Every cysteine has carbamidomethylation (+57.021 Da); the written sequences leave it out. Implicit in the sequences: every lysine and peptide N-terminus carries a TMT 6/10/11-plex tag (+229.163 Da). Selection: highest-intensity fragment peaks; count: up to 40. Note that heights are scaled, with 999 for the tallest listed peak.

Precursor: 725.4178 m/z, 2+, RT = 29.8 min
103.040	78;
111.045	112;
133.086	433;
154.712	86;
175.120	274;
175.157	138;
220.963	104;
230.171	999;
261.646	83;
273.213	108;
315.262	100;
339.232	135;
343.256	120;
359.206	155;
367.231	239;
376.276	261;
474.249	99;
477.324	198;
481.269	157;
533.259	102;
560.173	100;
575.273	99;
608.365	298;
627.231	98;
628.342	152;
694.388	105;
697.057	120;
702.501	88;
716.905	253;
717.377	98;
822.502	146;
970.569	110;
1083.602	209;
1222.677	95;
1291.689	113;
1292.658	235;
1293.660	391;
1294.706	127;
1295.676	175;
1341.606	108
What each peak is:
- 376.28: y1 +K
- 477.32: y2 +T
- 608.37: y3 +M
- 822.50: y5 +TI
- 1083.60: y7 +NF
- 367.23: b1 +H
- 481.27: b2 +N
- 628.34: b3 +F
- 339.23: a1
- 716.91: precursor-NH3 2+
- 230.17: tag ion
Proposed peptide: HNFTIMTK
Estimated confidence: near certain, 98%
Modifications: only the fixed ones
Calculated mass: 1448.8216 Da
Explained intensity: 43%
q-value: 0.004
Neutral mass: 1448.821 Da
Residues the ladder does not order: T4-I5

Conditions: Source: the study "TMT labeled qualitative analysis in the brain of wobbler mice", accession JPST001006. The sample comes from Mus musculus. Sample details: material: brain; tmt mix: wobbler and wild type; fraction: 5. Peptides were produced with trypsin as the protease. The measurements were made on Q Exactive.